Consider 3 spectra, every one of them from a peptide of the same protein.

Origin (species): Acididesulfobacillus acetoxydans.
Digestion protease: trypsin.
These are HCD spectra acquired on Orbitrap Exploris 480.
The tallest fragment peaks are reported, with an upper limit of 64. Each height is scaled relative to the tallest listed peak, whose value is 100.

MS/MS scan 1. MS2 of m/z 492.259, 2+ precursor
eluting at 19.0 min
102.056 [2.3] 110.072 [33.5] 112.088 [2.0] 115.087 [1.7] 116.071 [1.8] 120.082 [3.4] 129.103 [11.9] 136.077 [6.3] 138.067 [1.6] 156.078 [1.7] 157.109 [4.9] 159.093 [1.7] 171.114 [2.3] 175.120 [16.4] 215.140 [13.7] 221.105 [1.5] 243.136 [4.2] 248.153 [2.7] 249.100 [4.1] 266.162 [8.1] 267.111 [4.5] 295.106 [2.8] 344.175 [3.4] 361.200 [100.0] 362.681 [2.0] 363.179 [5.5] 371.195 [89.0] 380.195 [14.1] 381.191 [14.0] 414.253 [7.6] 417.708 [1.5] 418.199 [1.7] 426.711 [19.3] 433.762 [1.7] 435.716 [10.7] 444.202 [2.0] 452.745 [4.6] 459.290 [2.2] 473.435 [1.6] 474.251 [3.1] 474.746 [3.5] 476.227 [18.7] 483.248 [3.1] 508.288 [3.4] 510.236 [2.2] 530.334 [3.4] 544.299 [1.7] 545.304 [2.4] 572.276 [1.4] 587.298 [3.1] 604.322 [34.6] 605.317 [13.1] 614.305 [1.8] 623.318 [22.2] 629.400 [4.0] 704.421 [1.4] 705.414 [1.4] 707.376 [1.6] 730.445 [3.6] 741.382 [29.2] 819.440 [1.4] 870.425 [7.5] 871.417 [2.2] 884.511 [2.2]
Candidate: LEHKDWR
Estimated confidence: confident
What each peak is: {"102.06": "imm. E", "110.07": "imm. H", "112.09": "imm. R-NH3", "157.11": "y1-H2O", "159.09": "imm. W", "175.12": "y1", "215.14": "a2", "243.14": "b2", "249.10": "internal EH-H2O", "266.16": "internal HK", "267.11": "internal EH", "344.18": "y2-NH3", "361.20": "y2", "362.68": "y5-NH3++", "371.20": "y5++", "380.20": "b3", "381.19": "internal HKD", "426.71": "y6-H2O++", "435.72": "y6++", "476.23": "y3", "508.29": "b4", "510.24": "internal EHKD", "587.30": "y4-NH3", "604.32": "y4", "623.32": "b5", "741.38": "y5", "870.43": "y6"}

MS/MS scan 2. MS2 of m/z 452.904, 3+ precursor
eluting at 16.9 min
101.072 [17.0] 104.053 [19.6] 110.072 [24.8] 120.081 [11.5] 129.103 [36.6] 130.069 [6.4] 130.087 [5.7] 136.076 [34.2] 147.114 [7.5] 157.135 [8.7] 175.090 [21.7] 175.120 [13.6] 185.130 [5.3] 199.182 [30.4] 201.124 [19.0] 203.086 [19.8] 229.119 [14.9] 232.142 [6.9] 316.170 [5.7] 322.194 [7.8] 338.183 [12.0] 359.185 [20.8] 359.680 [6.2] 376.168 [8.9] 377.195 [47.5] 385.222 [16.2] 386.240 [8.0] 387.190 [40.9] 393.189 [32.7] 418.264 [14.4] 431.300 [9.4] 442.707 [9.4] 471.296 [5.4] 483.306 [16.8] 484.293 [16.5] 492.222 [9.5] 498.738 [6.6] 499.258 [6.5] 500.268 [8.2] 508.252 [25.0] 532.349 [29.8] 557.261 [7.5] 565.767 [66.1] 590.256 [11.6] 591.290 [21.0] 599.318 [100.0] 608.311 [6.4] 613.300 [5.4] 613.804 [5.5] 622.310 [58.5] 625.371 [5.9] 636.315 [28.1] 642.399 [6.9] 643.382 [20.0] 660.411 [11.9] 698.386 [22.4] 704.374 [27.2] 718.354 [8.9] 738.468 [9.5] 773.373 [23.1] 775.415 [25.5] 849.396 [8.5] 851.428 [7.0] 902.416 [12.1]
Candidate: ILDLEHKDW(+31.99)R
Estimated confidence: fairly confident
What each peak is: {"110.07": "imm. H", "175.12": "y1", "199.18": "a2", "376.17": "y2-NH3", "387.19": "y5++", "393.19": "y2", "442.71": "y6-H2O++", "508.25": "y7++", "565.77": "y8++", "613.30": "y9-H2O++", "613.80": "y9-H2O++ 13C", "622.31": "y9++", "636.32": "y4", "773.37": "y5", "902.42": "y6"}

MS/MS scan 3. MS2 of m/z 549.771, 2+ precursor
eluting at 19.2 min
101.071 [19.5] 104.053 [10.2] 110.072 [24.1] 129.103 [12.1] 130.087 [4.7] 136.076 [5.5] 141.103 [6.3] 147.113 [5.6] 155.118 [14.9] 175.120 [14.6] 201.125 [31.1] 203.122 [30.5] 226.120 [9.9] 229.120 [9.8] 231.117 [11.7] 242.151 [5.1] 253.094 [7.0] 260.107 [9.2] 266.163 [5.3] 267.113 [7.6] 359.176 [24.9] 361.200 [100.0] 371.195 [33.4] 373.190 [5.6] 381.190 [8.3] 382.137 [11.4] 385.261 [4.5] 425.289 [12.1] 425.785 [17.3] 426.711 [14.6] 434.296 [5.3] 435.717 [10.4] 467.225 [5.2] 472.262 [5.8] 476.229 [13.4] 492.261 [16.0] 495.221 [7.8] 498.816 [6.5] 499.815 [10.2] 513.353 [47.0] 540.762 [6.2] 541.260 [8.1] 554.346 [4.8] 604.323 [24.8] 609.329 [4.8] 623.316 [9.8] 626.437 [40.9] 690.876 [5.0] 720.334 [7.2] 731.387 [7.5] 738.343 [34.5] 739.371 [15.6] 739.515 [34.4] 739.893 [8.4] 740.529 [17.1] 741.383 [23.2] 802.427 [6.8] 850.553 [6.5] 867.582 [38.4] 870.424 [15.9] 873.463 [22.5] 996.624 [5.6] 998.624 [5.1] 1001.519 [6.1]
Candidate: DLEHKDWR
Estimated confidence: confident
What each peak is: {"110.07": "imm. H", "175.12": "y1", "201.13": "a2", "229.12": "b2", "266.16": "internal HK", "267.11": "internal EH", "361.20": "y2", "371.20": "y5++", "381.19": "internal HKD", "426.71": "y6-H2O++", "435.72": "y6++", "467.23": "a4", "476.23": "y3", "492.26": "y7++", "495.22": "b4", "540.76": "parent-H2O++", "541.26": "parent-NH3++", "604.32": "y4", "623.32": "b5", "720.33": "b6-H2O", "738.34": "b6", "741.38": "y5", "870.42": "y6"}

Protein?
Glyceraldehyde-3-phosphate dehydrogenase (DEACI_2591, A0A8S0X5T8).

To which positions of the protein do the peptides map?
ILDLEHKDWR (188-197), DLEHKDWR (190-197), LEHKDWR (191-197).

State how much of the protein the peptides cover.
Coverage = 10/336 residues = 3%.